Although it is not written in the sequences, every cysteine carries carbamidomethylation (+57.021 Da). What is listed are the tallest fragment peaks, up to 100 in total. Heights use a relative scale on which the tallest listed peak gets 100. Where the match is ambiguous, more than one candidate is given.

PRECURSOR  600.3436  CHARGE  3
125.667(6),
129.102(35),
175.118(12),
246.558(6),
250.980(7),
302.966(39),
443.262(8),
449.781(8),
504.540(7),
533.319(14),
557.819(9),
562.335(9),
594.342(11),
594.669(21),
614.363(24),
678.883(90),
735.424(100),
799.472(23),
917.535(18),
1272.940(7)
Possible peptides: {"NSKIEISELNRVIQR": 0.99}
Chemical formula: C76H135N25O25 | Explained intensity: 71% | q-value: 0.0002 | Source protein: Keratin, type II cytoskeletal 1 (KRT1, P04264) | Residues: 393-407 | Protein's organism: Homo sapiens | Order not fixed by the main ion series: N1-S2, S7-E8, L9-Q14
Peak annotations: 175.118 y1+, 443.262 b4+, 449.781 y7++, 533.319 y13+++, 557.819 y9++, 594.342 precursor-H2O+++, 594.669 precursor-NH3+++, 614.363 y10++, 678.883 y11++, 735.424 y12++, 799.472 y13++

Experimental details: Sampled organism(s): Homo sapiens. The digest was prepared with trypsin. The spectra come from Q Exactive HF, and fragmentation was by HCD.